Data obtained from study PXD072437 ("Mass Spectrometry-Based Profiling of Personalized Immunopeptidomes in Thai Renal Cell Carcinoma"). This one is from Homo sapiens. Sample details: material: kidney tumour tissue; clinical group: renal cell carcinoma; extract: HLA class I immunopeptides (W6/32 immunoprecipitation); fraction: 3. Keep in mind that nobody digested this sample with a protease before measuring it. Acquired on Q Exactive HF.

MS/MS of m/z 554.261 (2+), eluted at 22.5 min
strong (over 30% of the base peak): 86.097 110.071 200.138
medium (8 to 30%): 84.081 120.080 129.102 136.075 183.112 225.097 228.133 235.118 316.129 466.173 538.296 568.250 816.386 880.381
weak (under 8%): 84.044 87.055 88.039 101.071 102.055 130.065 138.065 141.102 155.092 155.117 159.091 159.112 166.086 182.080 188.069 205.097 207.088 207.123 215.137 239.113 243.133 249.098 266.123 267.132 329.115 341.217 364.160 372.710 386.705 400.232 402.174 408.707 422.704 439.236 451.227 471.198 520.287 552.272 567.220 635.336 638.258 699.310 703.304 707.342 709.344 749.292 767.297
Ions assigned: y1+ +Y (182.080); y2+ +M[Oxidation] (329.115); y3+ +H (466.173); y4+ +T (567.220); y5+ +A (638.258); y6+ +E (767.297); y7+ +I (880.381); b2+ +NI (228.133); b3+ +I (341.217); y3-CH4SO+ (402.174); y6-CH4SO+ (703.304); y6-H2O+ (749.292); y7-CH4SO+ (816.386); a1+ (87.055); a2+ (200.138); internal-IE-CO (215.137); internal-TH (239.113); internal-IE (243.133); imm. E-H2O (84.044); imm. L/I (86.097); imm. E (102.055); imm. H (110.071); imm. Y (136.075)
Interpretation: NIIEATHM[Oxidation]Y 0.99
Modifications: oxidation on M8
Theoretical neutral mass: 1106.5066 Da
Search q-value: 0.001
Taxon: Homo sapiens
Precursor neutral mass: 1106.507 Da